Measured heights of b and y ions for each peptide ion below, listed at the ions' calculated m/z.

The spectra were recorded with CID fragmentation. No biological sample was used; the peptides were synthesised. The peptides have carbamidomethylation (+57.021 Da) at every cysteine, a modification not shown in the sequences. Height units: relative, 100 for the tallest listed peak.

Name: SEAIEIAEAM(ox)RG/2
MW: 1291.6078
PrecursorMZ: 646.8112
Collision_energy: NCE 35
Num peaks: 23
217.082 15 b2
232.140 9 y2
288.119 33 b3
379.176 23 y3
382.192 2 y7 2+
401.203 31 b4
446.713 6 y8 2+
450.213 57 y4
503.255 7 y9 2+
530.246 43 b5
538.774 18 y10 2+
579.255 93 y5
603.295 8 y11 2+
609.295 80 b11 2+
650.293 3 y6
714.367 51 b7
763.377 61 y7
843.409 32 b8
892.419 100 y8
914.447 16 b9
1005.503 17 y9
1061.482 19 b10
1076.541 13 y10

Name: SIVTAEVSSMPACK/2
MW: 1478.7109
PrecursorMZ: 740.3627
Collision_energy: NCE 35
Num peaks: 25
300.192 1 b3
307.143 4 y2
378.181 1 y3
401.239 2 b4
472.277 2 b5
475.233 100 y4
590.770 3 y11 2+
601.319 4 b6
606.274 15 y5
640.305 8 y12 2+
693.306 16 y6
696.847 3 y13 2+
700.388 13 b7
780.338 21 y7
787.420 8 b8
874.452 5 b9
879.406 9 y8
1005.492 25 b10
1008.449 10 y9
1079.486 4 y10
1102.545 2 b11
1173.582 3 b12
1180.534 6 y11
1279.602 1 y12
1333.613 7 b13

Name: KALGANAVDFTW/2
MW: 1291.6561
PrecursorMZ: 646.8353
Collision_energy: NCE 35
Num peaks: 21
205.097 19 y1
306.145 30 y2
313.223 3 b3
370.245 1 b4
441.282 10 b5
453.213 8 y3
494.267 4 b10 2+
544.790 26 b11 2+
555.325 7 b6
568.240 20 y4
626.362 10 b7
667.309 6 y5
725.430 49 b8
738.346 4 y6
840.457 19 b9
852.389 8 y7
923.426 2 y8
980.447 6 y9
987.526 57 b10
1088.573 100 b11
1093.531 3 y10

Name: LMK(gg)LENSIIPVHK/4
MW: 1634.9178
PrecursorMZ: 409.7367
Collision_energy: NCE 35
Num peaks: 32
147.113 3 y1
240.650 20 y4 2+
244.138 4 b3 2+
245.132 11 b2
265.169 1 y7 3+
284.172 3 y2
297.192 11 y5 2+
300.681 7 b4 2+
303.184 3 y8 3+
346.198 1 y9 3+
353.734 4 y6 2+
365.202 15 b5 2+
383.240 3 y3
383.892 3 y10 3+
397.250 13 y7 2+
422.223 3 b6 2+
454.272 22 y8 2+
464.605 77 y11 3+
465.739 14 b7 2+
480.293 100 y4
487.270 6 b3
497.278 2 b12 3+
508.285 89 y12 3+
518.793 18 y9 2+
522.281 21 b8 2+
575.335 13 y10 2+
578.823 3 b9 2+
593.377 15 y5
600.354 3 b4
706.461 3 y6
729.396 3 b5
930.471 4 b7

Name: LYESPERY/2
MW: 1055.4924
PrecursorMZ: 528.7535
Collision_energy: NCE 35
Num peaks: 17
182.081 16 y1
277.155 46 b2
282.642 8 y4 2+
338.182 4 y2
390.680 4 y6 2+
406.197 28 b3
438.217 57 b7 2+
467.225 4 y3
472.211 8 y7 2+
493.229 20 b4
564.278 35 y4
590.282 1 b5
651.310 52 y5
719.325 2 b6
780.352 100 y6
875.426 14 b7
943.416 4 y7